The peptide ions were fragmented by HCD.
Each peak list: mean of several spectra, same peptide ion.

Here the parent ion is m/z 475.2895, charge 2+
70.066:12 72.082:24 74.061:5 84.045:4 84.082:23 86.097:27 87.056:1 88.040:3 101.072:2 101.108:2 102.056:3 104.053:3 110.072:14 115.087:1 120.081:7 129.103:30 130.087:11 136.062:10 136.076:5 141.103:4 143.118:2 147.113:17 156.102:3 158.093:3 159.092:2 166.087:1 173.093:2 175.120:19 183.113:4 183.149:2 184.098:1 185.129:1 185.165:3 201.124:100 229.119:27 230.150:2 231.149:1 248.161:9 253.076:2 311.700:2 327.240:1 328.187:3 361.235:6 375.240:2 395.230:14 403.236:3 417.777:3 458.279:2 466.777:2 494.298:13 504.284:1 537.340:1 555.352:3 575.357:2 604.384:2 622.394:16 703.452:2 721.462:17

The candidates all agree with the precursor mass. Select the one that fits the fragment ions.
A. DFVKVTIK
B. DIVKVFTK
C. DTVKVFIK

B: DIVKVFTK.

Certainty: 0.99
Ions assigned: 72.08 V immonium, 74.06 T immonium, 84.08 K-NH3 immonium, 86.10 L/I immonium, 88.04 a1, 101.11 K immonium, 120.08 F immonium, 129.10 y1-H2O, 130.09 y1-NH3, 147.11 y1, 201.12 a2, 229.12 b2, 230.15 y2-H2O, 248.16 y2, 311.70 y5++, 327.24 internal-VKV, 328.19 b3, 361.24 y6++, 375.24 internal-KVF, 395.23 y3, 417.78 y7++, 466.78 parent-NH3++, 494.30 y4, 537.34 b5-H2O, 555.35 b5, 604.38 y5-H2O, 622.39 y5, 703.45 y6-H2O, 721.46 y6